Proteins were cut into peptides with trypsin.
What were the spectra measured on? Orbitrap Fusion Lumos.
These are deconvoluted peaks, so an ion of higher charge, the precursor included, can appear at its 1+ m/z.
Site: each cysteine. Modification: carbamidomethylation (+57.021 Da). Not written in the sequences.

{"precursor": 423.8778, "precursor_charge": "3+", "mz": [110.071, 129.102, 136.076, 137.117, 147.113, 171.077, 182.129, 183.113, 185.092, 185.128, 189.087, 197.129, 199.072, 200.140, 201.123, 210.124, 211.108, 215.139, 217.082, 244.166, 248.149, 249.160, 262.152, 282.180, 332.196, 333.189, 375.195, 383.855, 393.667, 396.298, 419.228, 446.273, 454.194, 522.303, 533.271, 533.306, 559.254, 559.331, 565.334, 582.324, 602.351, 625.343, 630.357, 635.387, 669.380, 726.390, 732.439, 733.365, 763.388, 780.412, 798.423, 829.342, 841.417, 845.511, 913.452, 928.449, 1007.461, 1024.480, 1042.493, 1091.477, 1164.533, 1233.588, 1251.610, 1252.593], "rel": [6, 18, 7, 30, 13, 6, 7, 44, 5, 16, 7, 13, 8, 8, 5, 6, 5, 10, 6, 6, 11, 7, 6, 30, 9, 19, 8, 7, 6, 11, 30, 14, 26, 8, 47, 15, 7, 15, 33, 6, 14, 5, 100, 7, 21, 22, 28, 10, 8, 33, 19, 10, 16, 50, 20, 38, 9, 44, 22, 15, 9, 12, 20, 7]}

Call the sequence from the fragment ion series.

The neutral mass calculated from the precursor m/z 423.8778 and charge 3+ is 1268.612 Da.

With water plus a proton (19.018) as the starting point, the y ladder from the C-terminus reads:
y1 185.128: +166.110 = R(+10.01)
y2 332.196: +147.068 = F
y3 419.228: +87.032 = S
y4 533.271: +114.043 = N
y5 669.380: +136.109 = K(+8.01)
y6 798.423: +129.043 = E
y7 913.452: +115.029 = D
y8 1042.493: +129.041 = E
From the final y ion to the full peptide (MH+): 227.13 = a gap that fits A + R, or L/I + N, or Q + V (order open)

Putting the steps together: <227.13>EDEK[Label:13C(6)15N(2)]NSFR[Label:13C(6)15N(4)]. This is not a full sequence.

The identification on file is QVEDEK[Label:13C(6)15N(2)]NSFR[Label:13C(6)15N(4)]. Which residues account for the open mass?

QV accounts for the 227.13 gap (calc. 227.127).
Its calculated mass is 1268.612 Da, and the precursor gives 1268.612.

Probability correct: 99%
Assignments: 533.271: y4, 1024.480: y8-H2O, 780.412: y6-H2O, 419.228: y3, 454.194: b4-H2O, 1042.493: y8, 669.380: y5, 913.452: y7, 798.423: y6, 185.128: y1, 332.196: y2, 200.140: a2, 210.124: b2-H2O, 211.108: b2-NH3